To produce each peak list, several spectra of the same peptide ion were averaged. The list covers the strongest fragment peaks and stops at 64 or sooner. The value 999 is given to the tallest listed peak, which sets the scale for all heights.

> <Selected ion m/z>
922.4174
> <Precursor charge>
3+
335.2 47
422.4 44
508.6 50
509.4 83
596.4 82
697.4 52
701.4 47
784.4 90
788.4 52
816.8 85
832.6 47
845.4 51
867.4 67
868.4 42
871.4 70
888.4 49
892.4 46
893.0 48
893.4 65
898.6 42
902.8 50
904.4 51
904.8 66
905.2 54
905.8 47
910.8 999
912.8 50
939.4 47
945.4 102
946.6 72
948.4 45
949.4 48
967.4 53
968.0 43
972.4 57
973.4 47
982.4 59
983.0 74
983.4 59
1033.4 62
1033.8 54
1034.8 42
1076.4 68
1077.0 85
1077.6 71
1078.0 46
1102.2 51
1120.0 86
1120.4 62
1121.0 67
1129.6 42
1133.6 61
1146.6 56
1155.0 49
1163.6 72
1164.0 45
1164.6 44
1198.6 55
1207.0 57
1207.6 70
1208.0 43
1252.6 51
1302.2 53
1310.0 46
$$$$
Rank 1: LLDGGASSMISTGGGGGGGSSSTSSTSSSSTK (very strong, 99%)
Chemical formula: C106H181N33O51S; Theoretical neutral mass: 2764.2305 Da; Share of listed intensity explained: 45%; Order taken from the database: L1-S8, M9-I10, G14-S22, S30-K32
Labelled peaks:
y3	335.2
y4	422.4
y5	509.4
y6	596.4
y7	697.4
b8	701.4
y8	784.4
y19++	788.4
y20++	816.8
y21++	867.4
y9	871.4
y22++	910.8
b10	945.4
b10 13C	946.6
y10	972.4
y26++ or b27-H2O++	1120.0
b12	1133.6

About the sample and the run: In terms of species, the sample is from Danio rerio. Spectra were acquired by CID fragmentation. Fragment masses are of low resolution, good to about 0.5 m/z.